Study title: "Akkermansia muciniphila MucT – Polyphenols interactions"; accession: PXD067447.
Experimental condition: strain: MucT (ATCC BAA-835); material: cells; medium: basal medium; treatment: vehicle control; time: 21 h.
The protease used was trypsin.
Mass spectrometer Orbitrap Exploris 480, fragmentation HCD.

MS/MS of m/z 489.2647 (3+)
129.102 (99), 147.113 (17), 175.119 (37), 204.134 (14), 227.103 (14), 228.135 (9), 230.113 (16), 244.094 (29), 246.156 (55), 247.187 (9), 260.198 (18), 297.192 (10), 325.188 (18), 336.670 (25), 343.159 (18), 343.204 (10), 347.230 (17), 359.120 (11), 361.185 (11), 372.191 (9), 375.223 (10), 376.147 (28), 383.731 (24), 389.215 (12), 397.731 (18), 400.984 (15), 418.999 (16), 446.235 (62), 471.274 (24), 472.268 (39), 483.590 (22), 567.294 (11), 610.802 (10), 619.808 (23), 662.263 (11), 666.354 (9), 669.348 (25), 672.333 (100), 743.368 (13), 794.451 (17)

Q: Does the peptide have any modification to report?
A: No, none.

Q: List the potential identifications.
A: KVEKTHAPEPSSR
P(correct): 0.99

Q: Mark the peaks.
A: y1 175.119, y6^2 336.670, y7^2 372.191, b7-NH3^2 389.215, b7^2 397.731, y4 446.235, precursor-NH3^3 483.590, y11-H2O^2 610.802, y11^2 619.808, y12^2 669.348, y6 672.333, y7 743.368, b7 794.451